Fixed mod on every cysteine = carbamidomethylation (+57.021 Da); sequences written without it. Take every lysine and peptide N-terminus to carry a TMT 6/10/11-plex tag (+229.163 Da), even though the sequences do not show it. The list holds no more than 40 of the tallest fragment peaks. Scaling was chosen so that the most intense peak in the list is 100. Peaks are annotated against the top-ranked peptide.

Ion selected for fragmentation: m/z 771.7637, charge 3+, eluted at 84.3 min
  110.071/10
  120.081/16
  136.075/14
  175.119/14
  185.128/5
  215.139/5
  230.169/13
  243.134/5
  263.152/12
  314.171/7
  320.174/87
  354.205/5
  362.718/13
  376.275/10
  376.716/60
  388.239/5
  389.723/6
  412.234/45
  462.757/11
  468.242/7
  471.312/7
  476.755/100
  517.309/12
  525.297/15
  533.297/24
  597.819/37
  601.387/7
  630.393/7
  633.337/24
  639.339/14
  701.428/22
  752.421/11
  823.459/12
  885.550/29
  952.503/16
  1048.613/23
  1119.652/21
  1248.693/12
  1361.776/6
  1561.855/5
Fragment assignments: 175.119 = y1 +R, 517.309 = y4 +TQL, 630.393 = y5 +L, 701.428 = y6 +A, 885.550 = y8 +LA, 1048.613 = y9 +Y, 1119.652 = y10 +A, 1248.693 = y11 +E, 1361.776 = y12 +L, 1561.855 = y14 +AE, 388.239 = b2 +AS, 525.297 = b3 +H, 263.152 = b3++, 639.339 = b4 +N, 320.174 = b4++, 752.421 = b5 +L, 376.716 = b5++, 823.459 = b6 +A, 412.234 = b6++, 952.503 = b7 +E, 476.755 = b7++, 533.297 = b8++ +L, 597.819 = b9++ +E, 633.337 = b10++ +A, 468.242 = b7-NH3++, 185.128 = LA internal, 215.139 = LT internal, 243.134 = EL internal, 314.171 = LAE internal, 110.071 = immonium H, 136.075 = immonium Y, 230.169 = tag ion
Match: ASHNLAELEAYLAALTQLR 99%
Chemical formula: C100[13C]4H170N27[15N]O31
Calculated mass: 2312.2691 Da
Mass error: +0.1 ppm
Share of listed intensity explained: 90%
Cleavages seen: 14 of 18
Organism: Mus musculus
Measured neutral mass: 2312.269 Da

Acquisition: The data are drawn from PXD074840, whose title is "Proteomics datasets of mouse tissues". Species sampled: Mus musculus. Digested with trypsin. Spectra were acquired by HCD fragmentation; the instrument was Orbitrap Exploris 240.